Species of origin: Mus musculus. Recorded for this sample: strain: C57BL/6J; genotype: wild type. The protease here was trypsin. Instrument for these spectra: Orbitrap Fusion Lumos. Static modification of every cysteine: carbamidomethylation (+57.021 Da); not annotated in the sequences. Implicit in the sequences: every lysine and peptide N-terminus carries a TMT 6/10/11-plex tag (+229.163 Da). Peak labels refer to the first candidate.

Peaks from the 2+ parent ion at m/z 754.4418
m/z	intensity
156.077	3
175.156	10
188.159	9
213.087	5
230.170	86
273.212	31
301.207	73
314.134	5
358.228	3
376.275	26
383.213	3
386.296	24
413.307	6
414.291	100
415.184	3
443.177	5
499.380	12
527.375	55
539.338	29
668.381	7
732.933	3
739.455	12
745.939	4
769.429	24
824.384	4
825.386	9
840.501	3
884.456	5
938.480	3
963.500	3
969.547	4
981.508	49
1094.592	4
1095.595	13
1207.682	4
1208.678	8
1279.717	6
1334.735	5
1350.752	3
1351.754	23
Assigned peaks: y1+ +K 376.275, y2+ +Y 539.338, y3+ +E 668.381, y4+ +T 769.429, y5+ +D 884.456, y6+ +P 981.508, y7+ +L 1094.592, y8+ +L 1207.682, b1+ +A 301.207, b2+ +L 414.291, b3+ +L 527.375, b5+ +PD 739.455, b6+ +T 840.501, b7+ +E 969.547, y6-H2O+ 963.500, a1+ 273.212, a2+ 386.296, a3+ 499.380, int(PD) 213.087, int(PDT) 314.134, int(PDTE) 443.177, intact tag 230.170
Possible peptides:
1) ALLPDTEYK, very high
Modified residues: only the fixed ones
Elemental formula: C64[13C]8H116N12[15N]2O20
Intensity explained: 83%
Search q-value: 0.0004
From protein: Collagen alpha-1(XIV) chain (Col14a1, Q80X19)
Protein's organism: Mus musculus
Measured neutral mass: 1506.869 Da